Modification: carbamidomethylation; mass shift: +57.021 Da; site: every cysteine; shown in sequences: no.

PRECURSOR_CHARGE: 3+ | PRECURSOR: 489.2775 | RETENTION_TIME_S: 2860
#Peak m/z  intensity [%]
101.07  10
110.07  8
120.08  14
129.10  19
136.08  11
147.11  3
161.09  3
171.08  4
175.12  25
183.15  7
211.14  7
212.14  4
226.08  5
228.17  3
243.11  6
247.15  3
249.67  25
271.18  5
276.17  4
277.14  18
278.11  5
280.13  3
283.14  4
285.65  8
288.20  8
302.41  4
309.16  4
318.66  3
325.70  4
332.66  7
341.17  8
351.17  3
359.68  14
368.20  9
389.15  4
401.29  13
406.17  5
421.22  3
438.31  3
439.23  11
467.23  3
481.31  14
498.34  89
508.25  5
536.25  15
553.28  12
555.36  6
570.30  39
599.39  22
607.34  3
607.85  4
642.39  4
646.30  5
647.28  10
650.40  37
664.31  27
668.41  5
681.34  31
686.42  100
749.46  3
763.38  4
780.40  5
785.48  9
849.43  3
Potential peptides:
- KFYNQVSTPLLR [firm]
PTMs: none; Formula: C68H108N18O18; Monoisotopic mass: 1464.8089 Da; Mass error: +1.2 ppm; Explained intensity: 69%; Cleavages seen: 10 of 11; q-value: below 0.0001; Source protein: Inter-alpha-trypsin inhibitor heavy chain H2 (ITIH2, P19823); Location: 488-499; Precursor neutral mass: 1464.811 Da
Peak labels:
ion	m/z
y1	175.12
y2	288.20
y3	401.29
y4	498.34
y4^2	249.67
y5	599.39
y6	686.42
y7	785.48
b2	276.17
b3	439.23
b4	553.28
b4^2	277.14
b5	681.34
b5^2	341.17
b6	780.40
y2-17	271.18
y4-17	481.31
y6-18	668.41
b3-18	421.22
b4-17	536.25
b5-17	664.31
b5-17^2	332.66
b6-17	763.38
b7-18	849.43
int PL-28	183.15
int PL	211.14
int NQ	243.11
int YN	278.11
int YNQ	406.17
imm Q	101.07
imm F	120.08
imm Y	136.08

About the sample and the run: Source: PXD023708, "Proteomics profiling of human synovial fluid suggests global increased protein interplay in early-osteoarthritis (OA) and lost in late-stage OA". Species: Homo sapiens. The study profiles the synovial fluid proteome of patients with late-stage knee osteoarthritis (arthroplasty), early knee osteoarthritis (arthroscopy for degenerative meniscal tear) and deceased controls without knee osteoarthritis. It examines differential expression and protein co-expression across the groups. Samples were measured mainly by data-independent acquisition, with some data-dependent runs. Conditions of this sample: material: synovial fluid; clinical group: knee osteoarthritis. The sample was digested using trypsin. Spectra were acquired by HCD fragmentation; the instrument was Q Exactive HF-X.